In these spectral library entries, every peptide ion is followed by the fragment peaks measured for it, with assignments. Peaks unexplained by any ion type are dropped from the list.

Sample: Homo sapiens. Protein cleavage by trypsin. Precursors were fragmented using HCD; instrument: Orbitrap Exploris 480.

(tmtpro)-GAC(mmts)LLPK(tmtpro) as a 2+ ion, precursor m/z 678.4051
305.215	544	intact tag
362.236	253	b1
433.273	241	b2
451.320	429	y1
548.373	999	y2
554.276	90	a3
582.270	514	b3
661.460	105	y3
667.358	282	a4
695.355	653	b4
780.444	91	a5
808.437	337	b5
Chance of being right: 0.99

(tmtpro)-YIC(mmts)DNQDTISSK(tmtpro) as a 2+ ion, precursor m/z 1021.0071
305.215	684	intact tag
440.283	872	a1
451.320	585	y1
468.280	999	b1
538.352	435	y2
553.367	279	a2
581.363	330	b2
625.383	618	y3
839.513	430	y5
845.388	527	b4
1196.655	215	y8
1202.517	430	b7
1303.556	325	b8
1416.644	251	b9
Chance of being right: 0.99